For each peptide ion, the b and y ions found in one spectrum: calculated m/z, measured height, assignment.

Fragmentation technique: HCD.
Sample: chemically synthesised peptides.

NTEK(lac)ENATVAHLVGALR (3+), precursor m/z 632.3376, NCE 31
175.119|0.493 y1
216.098|0.987 b2
288.203|0.166 y2
337.653|0.002 b5++
345.140|0.244 b3
383.240|0.393 y7++
394.675|0.008 b6++
416.262|0.516 y4
418.759|0.373 y8++
468.293|0.121 y9++
515.330|0.649 y5
518.817|0.325 y10++
545.257|0.234 b4
554.335|0.197 y11++
611.357|0.943 y12++
628.414|0.677 y6
674.299|0.045 b5
675.878|1.000 y13++
740.376|0.002 b13++
765.473|0.548 y7
775.936|0.763 y14++
836.510|0.797 y8
840.457|0.633 y15++
890.981|0.049 y16++
935.578|0.313 y9
960.427|0.009 b8
1036.626|0.326 y10
1107.663|0.072 y11
1221.706|0.124 y12
1350.749|0.117 y13
1550.865|0.004 y14

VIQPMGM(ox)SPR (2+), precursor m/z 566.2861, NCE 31
175.119|0.452 y1
213.160|0.428 b2
272.172|0.255 y2
341.218|0.328 b3
347.654|0.018 y6++
359.204|0.254 y3
396.181|0.478 y7++
438.271|0.053 b4
460.210|0.104 y8++
516.752|0.022 y9++
563.261|0.495 y5
694.301|0.117 y6
773.368|0.018 b7
791.354|1.000 y7
860.400|0.022 b8
919.412|0.257 y8
1032.496|0.044 y9

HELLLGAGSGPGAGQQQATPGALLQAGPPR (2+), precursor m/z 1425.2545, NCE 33
175.119|0.048 y1
267.109|0.372 b2
272.172|0.023 y2
369.224|0.159 y3
380.193|0.410 b3
426.246|0.223 y4
493.277|0.434 b4
497.283|0.172 y5
606.361|0.289 b5
625.342|0.157 y6
663.382|0.124 b6
734.420|0.220 b7
738.426|0.118 y7
791.441|0.101 b8
851.510|0.091 y8
878.473|0.098 b9
935.495|0.114 b10
958.011|0.053 y20++
979.568|0.036 y10
1076.621|1.000 y11
1089.569|0.035 b12
1160.606|0.109 b13
1177.669|0.251 y12
1217.627|0.031 b14
1248.706|0.197 y13
1345.686|0.070 b15
1376.765|0.171 y14
1504.823|0.082 y15
1601.803|0.033 b17
1632.882|0.055 y16
1672.840|0.066 b18
1689.903|0.170 y17
1760.940|0.039 y18
1773.888|0.088 b19
1817.962|0.034 y19
1915.014|0.106 y20
1972.036|0.131 y21

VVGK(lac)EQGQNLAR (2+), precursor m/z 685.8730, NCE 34
175.119|0.206 y1
199.144|0.193 b2
246.156|0.126 y2
256.166|0.029 b3
359.240|0.055 y3
456.282|0.037 b4
473.283|0.110 y4
558.294|0.030 y9++
585.324|0.023 b5
586.805|0.016 y10++
601.342|0.067 y5
636.339|0.028 y11++
658.363|0.432 y6
770.404|0.030 b7
786.422|0.492 y7
915.464|0.804 y8
1115.580|0.091 y9
1125.590|0.005 b10
1172.602|1.000 y10
1271.670|0.047 y11

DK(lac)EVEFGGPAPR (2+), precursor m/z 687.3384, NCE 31
175.119|0.350 y1
272.172|0.387 y2
316.150|0.807 b2
440.262|0.079 y4
445.193|1.000 b3
465.246|0.004 y9++
497.283|0.157 y5
544.261|0.140 b4
554.305|0.488 y6
701.373|0.564 y7
820.372|0.014 b6
830.416|0.853 y8
877.394|0.029 b7
929.484|0.484 y9
934.415|0.005 b8
1058.526|0.731 y10

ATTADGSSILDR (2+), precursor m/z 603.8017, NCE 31
173.092|0.325 b2
175.119|0.260 y1
274.140|0.047 b3
290.146|0.046 y2
345.177|0.021 b4
345.693|0.005 y6++
403.230|0.083 y3
431.717|0.002 y8++
460.204|0.022 b5
467.235|0.011 y9++
516.314|0.062 y4
517.759|0.005 y10++
603.346|1.000 y5
690.378|0.113 y6
691.289|0.002 b8
747.400|0.459 y7
804.373|0.001 b9
862.427|0.536 y8
933.464|0.315 y9
1034.511|0.216 y10
1135.559|0.010 y11

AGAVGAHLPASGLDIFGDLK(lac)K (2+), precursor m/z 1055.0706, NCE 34
129.066|0.066 b2
147.113|0.181 y1
200.103|0.161 b3
347.229|0.454 y2
427.230|0.129 b6
460.313|0.288 y3
564.289|1.000 b7
609.317|0.120 b14++
632.361|0.268 y5
677.373|0.792 b8
779.430|0.174 y6
892.514|0.194 y7
1217.627|0.251 b14
1432.768|0.605 y13

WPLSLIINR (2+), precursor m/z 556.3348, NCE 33
175.119|0.093 y1
258.169|0.012 y4++
284.139|0.102 b2
289.162|0.036 y2
397.223|0.099 b3
402.246|0.173 y3
463.295|0.156 y8++
484.255|0.014 b4
515.330|0.267 y4
628.414|0.206 y5
715.446|1.000 y6
828.530|0.613 y7
925.583|0.932 y8

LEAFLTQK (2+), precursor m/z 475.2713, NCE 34
147.113|0.169 y1
243.134|0.755 b2
275.171|0.266 y2
314.171|0.137 b3
354.208|0.010 y6++
376.219|0.717 y3
461.239|0.040 b4
489.303|0.296 y4
636.372|0.271 y5
707.409|1.000 y6
836.451|0.458 y7

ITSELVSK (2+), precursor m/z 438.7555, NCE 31
147.113|0.929 y1
215.139|0.276 b2
234.145|0.156 y2
302.171|0.061 b3
331.690|0.004 y6++
333.213|0.166 y3
431.214|0.085 b4
446.297|1.000 y4
575.340|0.558 y5
643.366|0.027 b6
662.372|0.631 y6
763.420|0.534 y7

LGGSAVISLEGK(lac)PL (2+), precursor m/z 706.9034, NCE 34
171.113|0.017 b2
228.134|0.019 b3
229.155|1.000 y2
315.166|0.030 b4
386.203|0.070 b5
429.271|0.010 y3
485.272|0.101 b6
598.356|0.030 b7
685.388|0.016 b8
927.515|0.015 b10
928.535|0.011 y8
984.536|0.016 b11
1184.652|0.007 b12

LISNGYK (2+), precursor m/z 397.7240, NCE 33
147.113|1.000 y1
227.175|0.054 b2
310.176|0.421 y2
314.207|0.149 b3
367.198|0.732 y3
481.241|0.898 y4
681.357|0.366 y6

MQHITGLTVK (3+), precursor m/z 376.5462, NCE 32
147.113|1.000 y1
199.086|0.017 b3++
230.660|0.011 y4++
246.181|0.030 y2
260.106|0.080 b2
309.695|0.014 y6++
347.229|0.337 y3
391.205|0.009 b7++
397.165|0.069 b3
434.766|0.038 y8++
460.313|0.011 y4
510.249|0.006 b4
517.334|0.111 y5
618.382|0.070 y6
668.318|0.012 b6
731.466|0.016 y7
781.403|0.008 b7
882.450|0.002 b8